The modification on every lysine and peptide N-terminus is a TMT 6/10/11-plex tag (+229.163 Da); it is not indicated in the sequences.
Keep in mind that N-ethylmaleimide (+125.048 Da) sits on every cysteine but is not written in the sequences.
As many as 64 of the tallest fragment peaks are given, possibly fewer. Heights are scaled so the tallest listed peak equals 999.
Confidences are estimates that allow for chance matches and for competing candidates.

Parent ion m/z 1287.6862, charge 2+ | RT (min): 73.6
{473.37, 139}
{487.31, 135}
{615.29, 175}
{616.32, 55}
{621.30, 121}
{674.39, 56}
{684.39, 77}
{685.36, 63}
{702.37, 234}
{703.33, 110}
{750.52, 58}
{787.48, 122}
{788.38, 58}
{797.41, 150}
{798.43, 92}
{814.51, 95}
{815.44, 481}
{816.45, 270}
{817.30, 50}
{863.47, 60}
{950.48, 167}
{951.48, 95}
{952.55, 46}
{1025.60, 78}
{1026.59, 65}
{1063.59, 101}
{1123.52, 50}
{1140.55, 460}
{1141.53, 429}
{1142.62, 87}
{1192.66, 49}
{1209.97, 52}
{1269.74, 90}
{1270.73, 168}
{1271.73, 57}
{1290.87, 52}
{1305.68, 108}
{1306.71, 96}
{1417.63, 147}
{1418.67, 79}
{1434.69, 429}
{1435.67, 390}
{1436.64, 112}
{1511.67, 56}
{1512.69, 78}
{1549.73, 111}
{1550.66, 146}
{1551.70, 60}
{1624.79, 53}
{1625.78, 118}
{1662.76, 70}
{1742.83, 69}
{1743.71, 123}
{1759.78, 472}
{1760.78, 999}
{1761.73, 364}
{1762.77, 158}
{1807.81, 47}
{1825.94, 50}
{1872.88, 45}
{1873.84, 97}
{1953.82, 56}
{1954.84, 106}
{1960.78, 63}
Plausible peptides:
1. QEQSLPIDENQLSLEMNK (0.99)
Elemental formula: C104[13C]8H186N26[15N]2O38S
Error: +6.4 ppm
Cleavages seen: 13 of 17
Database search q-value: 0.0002
Protein match: Neprilysin (Mme, Q61391)
Protein positions: 258-275
Observed mass: 2573.358 Da
Order not shown by the fragments: Q1-E2, N10-Q11, M16-K18
Annotation: 487.31: b2, 615.29: b3, 616.32: b3 M+1, 621.30: y3, 674.39: a4, 684.39: b4-18, 702.37: b4, 703.33: b4 M+1, 750.52: y4, 787.48: a5, 797.41: b5-18, 815.44: b5, 816.45: b5 M+1, 863.47: y5, 950.48: y6, 951.48: y6 M+1, 1025.60: b7, 1026.59: b7 M+1, 1063.59: y7, 1123.52: b8-17, 1140.55: b8, 1269.74: b9, 1305.68: y9, 1306.71: y9 M+1, 1417.63: y10-17, 1418.67: y10-17 M+1, 1434.69: y10, 1435.67: y10 M+1, 1511.67: b11, 1549.73: y11, 1624.79: b12, 1662.76: y12, 1742.83: y13-17, 1759.78: y13, 1807.81: b14-17, 1872.88: y14, 1953.82: b15

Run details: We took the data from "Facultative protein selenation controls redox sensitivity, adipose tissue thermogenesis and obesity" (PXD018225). Taxonomy: Mus musculus. Proteins were proteolysed with trypsin. The measurements used LTQ Orbitrap Velos as the mass spectrometer and CID for fragmentation. Fragment tolerance: 0.5 m/z.